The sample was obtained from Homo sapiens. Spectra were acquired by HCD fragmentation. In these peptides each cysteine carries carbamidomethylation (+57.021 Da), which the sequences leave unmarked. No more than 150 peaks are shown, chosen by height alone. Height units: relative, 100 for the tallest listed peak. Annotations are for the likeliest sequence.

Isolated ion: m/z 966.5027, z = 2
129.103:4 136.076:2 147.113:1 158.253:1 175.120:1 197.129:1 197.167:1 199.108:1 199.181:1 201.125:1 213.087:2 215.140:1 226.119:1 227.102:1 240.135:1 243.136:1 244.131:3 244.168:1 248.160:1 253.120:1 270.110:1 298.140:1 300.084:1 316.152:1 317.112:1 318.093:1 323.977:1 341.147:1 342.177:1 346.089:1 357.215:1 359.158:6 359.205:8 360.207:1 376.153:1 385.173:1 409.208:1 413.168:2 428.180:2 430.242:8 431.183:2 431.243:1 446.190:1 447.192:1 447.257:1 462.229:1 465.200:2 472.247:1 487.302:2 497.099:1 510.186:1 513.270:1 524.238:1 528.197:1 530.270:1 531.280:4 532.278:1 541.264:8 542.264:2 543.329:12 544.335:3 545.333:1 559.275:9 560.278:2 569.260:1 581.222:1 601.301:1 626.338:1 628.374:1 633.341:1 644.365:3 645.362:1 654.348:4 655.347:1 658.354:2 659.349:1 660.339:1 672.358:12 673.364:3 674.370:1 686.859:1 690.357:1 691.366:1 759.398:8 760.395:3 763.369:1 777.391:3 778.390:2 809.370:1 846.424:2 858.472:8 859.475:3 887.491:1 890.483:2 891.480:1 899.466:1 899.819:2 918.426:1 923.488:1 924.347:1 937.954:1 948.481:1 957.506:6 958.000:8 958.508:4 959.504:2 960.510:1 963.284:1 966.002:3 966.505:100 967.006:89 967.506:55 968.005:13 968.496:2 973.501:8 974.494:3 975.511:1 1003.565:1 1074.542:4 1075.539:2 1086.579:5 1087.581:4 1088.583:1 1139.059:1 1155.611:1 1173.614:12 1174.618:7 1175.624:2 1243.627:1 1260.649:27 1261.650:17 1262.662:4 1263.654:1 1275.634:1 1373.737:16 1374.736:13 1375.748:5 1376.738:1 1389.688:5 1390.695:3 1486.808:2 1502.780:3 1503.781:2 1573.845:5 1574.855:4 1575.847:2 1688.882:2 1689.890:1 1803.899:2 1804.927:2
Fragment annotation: y1 = 175.120, internal SI = 201.125, b2-H2O = 226.119, b2-NH3 = 227.102, b2 = 244.131, internal DSI-H2O = 298.140, internal DDS-H2O = 300.084, internal DSI = 316.152, internal DDS = 318.093, b3-H2O = 341.147, y3-NH3 = 342.177, b3 = 359.158, y3 = 359.205, y3 13C = 360.207, b4-H2O = 428.180, y4 = 430.242, y4 13C = 431.243, b4 = 446.190, a5 = 531.280, a5 13C = 532.278, b5-H2O = 541.264, b5-H2O 13C = 542.264, y5 = 543.329, y5 13C = 544.335, b5 = 559.275, b5 13C = 560.278, a6 = 644.365, a6 13C = 645.362, b6-H2O = 654.348, b6-H2O 13C = 655.347, y6 = 658.354, b6 = 672.358, b6 13C = 673.364, b6 13C2 = 674.370, b7 = 759.398, b7 13C = 760.395, b8 = 846.424, y8 = 858.472, y8 13C = 859.475, p-H2O 2+ = 957.506, p-NH3 2+ = 958.000, p-NH3 2+ 13C = 958.508, p 2+ = 966.505, p 2+ 13C = 967.006, p 2+ 13C2 = 967.506, p 2+ 13C3 = 968.005, y9 = 973.501, b10 = 1074.542, b10 13C = 1075.539, y10 = 1086.579, y10 13C = 1087.581, y10 13C2 = 1088.583, b11-H2O = 1155.611, b11 = 1173.614, b11 13C = 1174.618, b11 13C2 = 1175.624, y12-NH3 = 1243.627, y12 = 1260.649, y12 13C = 1261.650, y12 13C2 = 1262.662, y13 = 1373.737, y13 13C = 1374.736, y13 13C2 = 1375.748, b13 = 1389.688, b13 13C = 1390.695, y14 = 1486.808, b14 = 1502.780, b14 13C = 1503.781, y15 = 1573.845, y15 13C = 1574.855, y15 13C2 = 1575.847, y16 = 1688.882, y16 13C = 1689.890, y17 = 1803.899
Candidate: KDDSIISSLDVTDIAPSR 0.99
Modifications: none | Theoretical neutral mass: 1930.9848 Da | Error: +3.2 ppm | Share of listed intensity explained: 88% | Bonds covered: 16 of 17 | Precursor neutral mass: 1930.991 Da